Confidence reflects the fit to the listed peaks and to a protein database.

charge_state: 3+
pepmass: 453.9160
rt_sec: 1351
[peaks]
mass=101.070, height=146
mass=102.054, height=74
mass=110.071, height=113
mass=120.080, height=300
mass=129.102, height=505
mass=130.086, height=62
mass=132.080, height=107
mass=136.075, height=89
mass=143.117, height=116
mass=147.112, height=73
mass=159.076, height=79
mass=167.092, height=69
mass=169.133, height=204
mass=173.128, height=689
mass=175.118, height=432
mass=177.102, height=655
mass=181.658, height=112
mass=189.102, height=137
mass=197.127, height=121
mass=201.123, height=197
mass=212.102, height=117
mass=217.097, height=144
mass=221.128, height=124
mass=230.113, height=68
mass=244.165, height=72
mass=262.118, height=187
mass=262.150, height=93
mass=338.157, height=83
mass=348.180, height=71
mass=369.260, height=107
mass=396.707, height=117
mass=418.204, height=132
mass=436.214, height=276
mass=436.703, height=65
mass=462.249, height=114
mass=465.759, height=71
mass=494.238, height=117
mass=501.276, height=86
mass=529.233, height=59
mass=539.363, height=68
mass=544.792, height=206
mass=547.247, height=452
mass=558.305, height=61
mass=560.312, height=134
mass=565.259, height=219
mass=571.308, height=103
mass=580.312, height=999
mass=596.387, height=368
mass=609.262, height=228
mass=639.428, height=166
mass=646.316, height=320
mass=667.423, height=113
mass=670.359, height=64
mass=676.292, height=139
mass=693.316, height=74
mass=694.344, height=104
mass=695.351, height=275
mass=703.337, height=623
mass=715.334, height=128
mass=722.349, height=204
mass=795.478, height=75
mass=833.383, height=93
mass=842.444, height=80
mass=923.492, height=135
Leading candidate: RLVIGGAQESSSR
Confidence: 99%
Modifications: none
Precursor mass error: -0.3 ppm
From protein: Phostensin (Ppp1r18, Q8BQ30)
Protein's organism: Mus musculus
Observed mass: 1358.726 Da
Order not shown by the fragments: R1-V3, I4-G5
Ions assigned: 175.118 is y1 +R, 262.150 is y2 +S, 436.214 is y4 +SS, 565.259 is y5 +E, 693.316 is y6 +Q, 369.260 is b3 +RLV, 539.363 is b5 +IG, 596.387 is b6 +G, 667.423 is b7 +A, 795.478 is b8 +Q, 418.204 is y4-H2O, 547.247 is y5-H2O, 676.292 is y6-NH3, 338.157 is y6-H2O++, 639.428 is a7, 101.070 is immonium Q, 102.054 is immonium E

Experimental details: Species of origin: Mus musculus. Proteins were cut into peptides with trypsin. Instrument: Orbitrap Eclipse (fragmentation by HCD).